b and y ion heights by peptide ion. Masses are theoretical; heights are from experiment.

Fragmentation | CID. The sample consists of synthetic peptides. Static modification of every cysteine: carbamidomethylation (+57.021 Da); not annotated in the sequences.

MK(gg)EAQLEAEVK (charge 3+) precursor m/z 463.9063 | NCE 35
```
147.1128 <4> <y1+>
246.1812 <14> <y2+>
287.6363 <8> <b4++>
288.1554 <8> <y5++>
344.6974 <41> <y6++>
351.6656 <69> <b5++>
374.1856 <7> <b2+>
375.2238 <8> <y3+>
408.7267 <50> <y7++>
444.2453 <18> <y8++>
446.2609 <65> <y4+>
472.7289 <10> <b7++>
503.2282 <6> <b3+>
508.2475 <7> <b8++>
508.7666 <7> <y9++>
572.7688 <10> <b9++>
574.2654 <13> <b4+>
575.3035 <100> <y5+>
622.3030 <6> <b10++>
629.8355 <12> <y10++>
688.3876 <72> <y6+>
702.3239 <41> <b5+>
815.4080 <7> <b6+>
816.4462 <4> <y7+>
```

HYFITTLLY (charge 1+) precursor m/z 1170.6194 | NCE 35
```
448.1979 <3> <b3+>
561.2820 <7> <b4+>
662.3297 <4> <b5+>
763.3774 <12> <b6+>
876.4614 <52> <b7+>
989.5455 <100> <b8+>
```

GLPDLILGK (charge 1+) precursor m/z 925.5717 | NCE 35
```
317.2183 <15> <y3+>
383.1925 <4> <b4+>
430.3024 <17> <y4+>
496.2766 <38> <b5+>
543.3865 <30> <y5+>
609.3607 <92> <b6+>
658.4134 <2> <y6+>
722.4447 <48> <b7+>
755.4662 <100> <y7+>
779.4662 <21> <b8+>
```

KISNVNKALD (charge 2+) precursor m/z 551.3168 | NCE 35
```
242.1863 <6> <b2+>
247.1288 <10> <y2+>
318.1660 <2> <y3+>
328.6899 <1> <b6++>
329.2183 <3> <b3+>
392.7374 <5> <b7++>
428.2560 <20> <b8++>
443.2613 <3> <b4+>
446.2609 <7> <y4+>
484.7980 <100> <b9++>
487.2693 <5> <y9++>
542.3297 <62> <b5+>
560.3038 <8> <y5+>
656.3726 <8> <b6+>
659.3723 <6> <y6+>
773.4152 <5> <y7+>
784.4676 <20> <b7+>
855.5047 <14> <b8+>
860.4472 <41> <y8+>
973.5313 <21> <y9+>
```